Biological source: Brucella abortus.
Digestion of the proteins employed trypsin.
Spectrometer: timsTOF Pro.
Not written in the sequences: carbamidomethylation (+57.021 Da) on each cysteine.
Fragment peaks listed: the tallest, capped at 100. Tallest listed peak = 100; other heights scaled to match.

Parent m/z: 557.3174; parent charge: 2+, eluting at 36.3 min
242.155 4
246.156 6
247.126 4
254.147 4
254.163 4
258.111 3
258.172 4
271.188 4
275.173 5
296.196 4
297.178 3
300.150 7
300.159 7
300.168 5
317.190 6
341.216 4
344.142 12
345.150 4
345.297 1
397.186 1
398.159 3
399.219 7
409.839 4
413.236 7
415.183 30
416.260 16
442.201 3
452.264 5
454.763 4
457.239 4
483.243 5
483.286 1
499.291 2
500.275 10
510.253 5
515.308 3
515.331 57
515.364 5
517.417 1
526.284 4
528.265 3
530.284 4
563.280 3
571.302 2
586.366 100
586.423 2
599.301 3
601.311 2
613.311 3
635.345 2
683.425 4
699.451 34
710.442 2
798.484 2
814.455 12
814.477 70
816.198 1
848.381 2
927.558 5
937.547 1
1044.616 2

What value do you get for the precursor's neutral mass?
Result 1112.620 Da; calc: (m/z − 1.00728) × 2.

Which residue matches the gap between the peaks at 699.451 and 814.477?
Subtraction gives 115.026, which matches the residue mass of aspartate (D) (115.027).

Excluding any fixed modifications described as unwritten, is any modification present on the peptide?
No, none.

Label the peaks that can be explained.
246.156	y2 +AR
317.190	y3 +A
416.260	y4 +V
515.331	y5 +V
258.172	y5 2+
586.366	y6 +A
699.451	y7 +L
814.477	y8 +D
927.558	y9 +I
300.159	b3 +ADI
415.183	b4 +D
528.265	b5 +L
599.301	b6 +A
300.168	y3-NH3
510.253	b5-H2O
341.216	int AVVA
344.142	int DID
413.236	int IDLA

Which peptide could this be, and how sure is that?
  ADIDLAVVAAR (99%)

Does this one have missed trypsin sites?
There are none.